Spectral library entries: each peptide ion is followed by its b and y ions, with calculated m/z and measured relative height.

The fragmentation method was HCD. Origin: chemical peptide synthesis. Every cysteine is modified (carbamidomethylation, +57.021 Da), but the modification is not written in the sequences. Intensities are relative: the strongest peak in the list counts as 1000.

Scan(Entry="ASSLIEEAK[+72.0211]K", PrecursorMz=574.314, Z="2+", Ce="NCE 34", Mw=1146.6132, masses=[147.113,159.076,246.108,347.229,359.193,395.221,418.266,472.277,547.309,676.351,789.435,902.519,989.551,1076.583], heights=[228,138,149,442,125,67,466,30,327,1000,968,199,238,57], assignment=["y1","b2","b3","y2","b4","y6(2+)","y3","b5","y4","y5","y6","y7","y8","y9"])

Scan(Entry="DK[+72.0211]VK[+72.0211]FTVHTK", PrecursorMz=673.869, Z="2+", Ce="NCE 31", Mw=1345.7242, masses=[147.113,248.160,316.150,385.219,415.219,466.764,484.288,585.336,615.335,616.356,732.404,762.403,932.520,962.519,1031.588,1099.578], heights=[350,204,1000,406,588,45,136,240,46,132,333,7,476,14,256,11], assignment=["y1","y2","b2","y3","b3","y7(2+)","y4","y5","b4","y9(2+)","y6","b5","y7","b7","y8","b8"])

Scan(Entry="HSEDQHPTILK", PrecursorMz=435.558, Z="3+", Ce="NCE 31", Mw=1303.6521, masses=[147.113,187.144,225.098,260.197,286.194,367.646,373.281,418.753,466.696,469.168,474.329,476.267,523.239,571.381,579.781,584.304,597.226,708.440,734.285,932.386], heights=[1000,38,183,57,171,61,12,459,205,542,128,154,23,460,105,165,360,50,256,47], assignment=["y1","y3(2+)","b2","y2","y5(2+)","b6(2+)","y3","y7(2+)","b8(2+)","b4","y4","y8(2+)","b9(2+)","y5","b10(2+)","y10(2+)","b5","y6","b6","b8"])

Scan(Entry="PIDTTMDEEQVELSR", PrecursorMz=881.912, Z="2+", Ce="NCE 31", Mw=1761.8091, masses=[175.119,211.144,262.151,326.171,375.235,427.219,504.278,528.266,603.346,618.282,731.405,774.334,860.447,989.490,1032.419,1104.517,1160.478,1235.557,1336.605,1437.653,1552.680], heights=[926,602,242,947,125,371,395,150,107,33,292,74,622,363,92,448,35,596,467,244,1000], assignment=["y1","b2","y2","b3","y3","b4","y4","b5","y5","y10(2+)","y6","b7","y7","y8","b9","y9","b10","y10","y11","y12","y13"])

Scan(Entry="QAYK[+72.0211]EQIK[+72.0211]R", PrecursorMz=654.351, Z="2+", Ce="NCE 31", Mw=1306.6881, masses=[175.119,200.103,282.145,363.166,373.214,375.235,473.272,488.319,554.803,563.282,616.378,692.325,745.420,945.536,1108.600,1179.637], heights=[1000,249,12,236,5,361,115,204,61,61,301,48,551,254,401,34], assignment=["y1","b2","b4(2+)","b3","y5(2+)","y2","y6(2+)","y3","y7(2+)","b4","y4","b5","y5","y6","y7","y8"])